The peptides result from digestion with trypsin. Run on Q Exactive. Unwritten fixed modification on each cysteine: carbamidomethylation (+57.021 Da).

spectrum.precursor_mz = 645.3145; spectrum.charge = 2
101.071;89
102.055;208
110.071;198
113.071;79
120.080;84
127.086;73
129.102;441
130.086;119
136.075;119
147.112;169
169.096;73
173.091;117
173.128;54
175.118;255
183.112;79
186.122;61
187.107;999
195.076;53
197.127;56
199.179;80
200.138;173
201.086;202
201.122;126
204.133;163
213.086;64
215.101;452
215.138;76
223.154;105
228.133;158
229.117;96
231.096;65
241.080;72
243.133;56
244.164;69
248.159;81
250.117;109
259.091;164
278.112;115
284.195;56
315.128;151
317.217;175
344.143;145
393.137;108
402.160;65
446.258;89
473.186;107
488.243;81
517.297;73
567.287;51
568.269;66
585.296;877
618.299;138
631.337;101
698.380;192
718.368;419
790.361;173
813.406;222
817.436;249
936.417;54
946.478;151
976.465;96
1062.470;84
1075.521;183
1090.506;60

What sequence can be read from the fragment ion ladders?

The precursor at m/z 645.3145 with charge 2+ has a neutral mass of 1288.614 Da.

y ions in order from the C-terminus, measured from water plus a proton (19.018):
y1 147.112: +128.094 = K
y2 204.133: +57.021 = G
y3 317.217: +113.084 = L/I
y4 446.258: +129.041 = E
y5 517.297: +71.039 = A
y6 631.337: +114.040 = N
y7 718.368: +87.031 = S
y8 817.436: +99.068 = V
y9 946.478: +129.042 = E
y10 1075.521: +129.043 = E
MH+ - last y ion: 214.10 = possibly D + V (order not shown)

Take a proton (1.007) as the start and read the b series from the N-terminus:
b2 215.101: +214.094 = possibly D + V (order not shown)
b3 344.143: +129.042 = E
b4 473.186: +129.043 = E

Partial sequence: {214.094}EEVSNAELGK. I and L are not distinguished.

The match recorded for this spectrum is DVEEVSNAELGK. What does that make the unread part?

The gap of 214.094 is DV, calculated 214.095.
Whole peptide: calculated 1288.615 Da, measured 1288.614.

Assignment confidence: very strong
Fragment annotation:
187.11	a2
215.10	b2
129.10	y1-H2O
718.37	y7
817.44	y8
102.06	imm E
1075.52	y10
317.22	y3
147.11	y1
204.13	y2
946.48	y9
315.13	internal NAE
344.14	b3
130.09	y1-NH3
473.19	b4
631.34	y6
446.26	y4
517.30	y5
402.16	internal SNAE
186.12	y2-H2O